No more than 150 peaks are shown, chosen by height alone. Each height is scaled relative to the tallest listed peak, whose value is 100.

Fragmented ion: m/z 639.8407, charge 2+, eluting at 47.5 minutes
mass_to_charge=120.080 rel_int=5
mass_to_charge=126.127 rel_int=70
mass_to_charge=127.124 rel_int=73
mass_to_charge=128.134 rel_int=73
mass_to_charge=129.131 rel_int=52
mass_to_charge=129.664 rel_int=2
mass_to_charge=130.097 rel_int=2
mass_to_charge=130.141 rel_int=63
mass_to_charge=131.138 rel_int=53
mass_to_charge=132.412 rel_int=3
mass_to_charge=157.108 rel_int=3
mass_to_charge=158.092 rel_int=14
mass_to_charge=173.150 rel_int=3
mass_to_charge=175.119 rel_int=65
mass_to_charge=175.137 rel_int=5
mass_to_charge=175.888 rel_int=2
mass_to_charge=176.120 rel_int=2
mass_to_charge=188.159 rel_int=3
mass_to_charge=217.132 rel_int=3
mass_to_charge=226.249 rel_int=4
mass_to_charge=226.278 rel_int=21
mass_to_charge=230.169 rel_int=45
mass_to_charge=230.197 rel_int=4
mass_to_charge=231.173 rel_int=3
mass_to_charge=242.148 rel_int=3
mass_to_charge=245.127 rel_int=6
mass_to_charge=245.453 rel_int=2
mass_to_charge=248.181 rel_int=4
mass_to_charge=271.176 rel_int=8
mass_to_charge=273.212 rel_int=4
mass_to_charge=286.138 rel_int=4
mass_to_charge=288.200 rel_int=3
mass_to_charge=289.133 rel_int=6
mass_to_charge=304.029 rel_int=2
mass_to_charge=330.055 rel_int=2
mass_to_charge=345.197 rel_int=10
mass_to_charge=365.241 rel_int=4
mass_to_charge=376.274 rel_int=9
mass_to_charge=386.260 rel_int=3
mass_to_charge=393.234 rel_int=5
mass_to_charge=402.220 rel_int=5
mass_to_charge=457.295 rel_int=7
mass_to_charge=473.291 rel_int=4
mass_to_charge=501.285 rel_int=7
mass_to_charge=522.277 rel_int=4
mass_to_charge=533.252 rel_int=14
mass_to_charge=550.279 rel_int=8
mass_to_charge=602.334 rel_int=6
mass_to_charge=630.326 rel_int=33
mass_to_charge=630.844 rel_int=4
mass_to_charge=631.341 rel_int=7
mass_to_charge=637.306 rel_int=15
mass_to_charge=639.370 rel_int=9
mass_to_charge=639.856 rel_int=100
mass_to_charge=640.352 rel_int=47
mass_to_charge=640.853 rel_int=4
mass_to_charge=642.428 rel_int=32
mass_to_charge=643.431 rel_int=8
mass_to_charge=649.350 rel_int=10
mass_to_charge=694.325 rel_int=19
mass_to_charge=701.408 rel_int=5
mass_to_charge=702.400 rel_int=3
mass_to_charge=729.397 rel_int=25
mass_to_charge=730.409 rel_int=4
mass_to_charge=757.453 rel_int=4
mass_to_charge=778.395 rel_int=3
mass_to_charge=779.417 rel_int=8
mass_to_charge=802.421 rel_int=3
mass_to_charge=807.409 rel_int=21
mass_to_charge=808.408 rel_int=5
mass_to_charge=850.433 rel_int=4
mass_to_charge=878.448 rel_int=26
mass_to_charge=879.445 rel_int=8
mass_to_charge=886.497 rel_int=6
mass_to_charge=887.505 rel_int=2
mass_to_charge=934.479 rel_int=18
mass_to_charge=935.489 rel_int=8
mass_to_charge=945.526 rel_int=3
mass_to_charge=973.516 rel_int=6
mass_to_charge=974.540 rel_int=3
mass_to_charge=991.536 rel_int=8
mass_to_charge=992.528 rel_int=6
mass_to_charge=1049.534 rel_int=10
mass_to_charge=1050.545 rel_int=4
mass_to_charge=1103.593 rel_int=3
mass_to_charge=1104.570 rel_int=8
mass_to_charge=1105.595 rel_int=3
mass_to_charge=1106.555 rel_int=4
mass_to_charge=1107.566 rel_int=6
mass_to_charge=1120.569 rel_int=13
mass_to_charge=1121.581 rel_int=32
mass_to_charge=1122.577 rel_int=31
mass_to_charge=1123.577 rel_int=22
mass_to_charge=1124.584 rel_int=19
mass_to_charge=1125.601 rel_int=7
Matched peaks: 120.080 [imm F], 126.127 [reporter ion], 127.124 [reporter ion], 128.134 [reporter ion], 129.131 [reporter ion], 130.141 [reporter ion], 131.138 [reporter ion], 157.108 [y1-H2O], 158.092 [y1-NH3], 175.119 [y1], 176.120 [y1 13C], 230.169 [cleaved tag], 231.173 [cleaved tag 13C], 286.138 [internal GVE], 289.133 [y2-NH3], 345.197 [b1], 402.220 [b2], 473.291 [a3], 501.285 [b3], 533.252 [y4-NH3], 550.279 [y4], 602.334 [a4], 630.326 [b4], 649.350 [y5], 729.397 [b5], 778.395 [y6], 934.479 [y8], 935.489 [y8 13C], 945.526 [a7], 973.516 [b7], 1104.570 [b8]
Proposed peptide: [TMT6plex]-DGVEVPFMR
Assignment confidence: confident, 99%
Also possible: nothing close
Mods: a TMT 6/10/11-plex tag on the N-terminus; Chemical formula: C54[13C]4H92N13[15N]O16S; Theoretical neutral mass: 1277.6641 Da; Precursor mass error: +2.1 ppm; Matched intensity: 52%; Backbone bonds with an ion: 7 of 8; Protein's organism: Homo sapiens; Measured neutral mass: 1277.667 Da; Order not shown by the fragments: P6-F7

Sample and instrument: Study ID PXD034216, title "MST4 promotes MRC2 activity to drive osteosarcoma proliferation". Species sampled: Homo sapiens. The proteins had been digested by trypsin. Instrument: Orbitrap Fusion; fragmentation: HCD.